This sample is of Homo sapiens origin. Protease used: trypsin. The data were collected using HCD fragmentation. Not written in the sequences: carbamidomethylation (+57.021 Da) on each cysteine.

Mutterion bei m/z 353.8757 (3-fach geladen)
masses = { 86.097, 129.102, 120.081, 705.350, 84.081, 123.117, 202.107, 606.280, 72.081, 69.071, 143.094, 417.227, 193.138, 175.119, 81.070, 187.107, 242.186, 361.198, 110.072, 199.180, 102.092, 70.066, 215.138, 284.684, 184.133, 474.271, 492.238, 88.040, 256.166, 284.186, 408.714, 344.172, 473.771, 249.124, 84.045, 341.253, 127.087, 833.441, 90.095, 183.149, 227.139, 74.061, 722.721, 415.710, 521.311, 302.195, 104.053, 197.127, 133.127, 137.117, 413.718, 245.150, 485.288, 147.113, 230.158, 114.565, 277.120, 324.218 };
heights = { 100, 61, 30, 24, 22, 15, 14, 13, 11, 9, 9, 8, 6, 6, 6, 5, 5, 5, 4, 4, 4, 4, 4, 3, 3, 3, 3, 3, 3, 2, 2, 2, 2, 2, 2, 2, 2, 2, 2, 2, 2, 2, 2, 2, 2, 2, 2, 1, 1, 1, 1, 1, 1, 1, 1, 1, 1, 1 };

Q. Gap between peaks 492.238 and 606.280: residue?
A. The match is asparagine (N): gap 114.042, residue mass 114.043.

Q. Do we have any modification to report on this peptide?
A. Negative.

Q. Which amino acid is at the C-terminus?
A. Arginine [R].

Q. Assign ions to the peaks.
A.
* 86.097 = immonium L/I
* 705.350 = y5
* 84.081 = immonium K-NH3
* 606.280 = y4
* 72.081 = immonium V
* 417.227 = y6++
* 175.119 = y1
* 242.186 = LK internal
* 361.198 = y2
* 199.180 = a2
* 492.238 = y3
* 408.714 = y6-NH3++
* 344.172 = y2-NH3
* 473.771 = y7++
* 341.253 = LKV internal
* 833.441 = y6
* 104.053 = immonium M

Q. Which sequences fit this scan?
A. ILKVNMWR
Chance of being right: 99%
Also possible: none

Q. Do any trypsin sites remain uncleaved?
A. 1 missed: after K3.

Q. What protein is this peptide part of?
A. Arginine--tRNA ligase, cytoplasmic (RARS1, P54136), residues 627 to 634.

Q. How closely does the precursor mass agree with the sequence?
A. Error in ppm: -0.6 (calculated m/z 353.8759).

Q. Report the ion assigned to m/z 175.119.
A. The ion observed at m/z 175.119 is y1. It represents the last residue (R), charge 1+.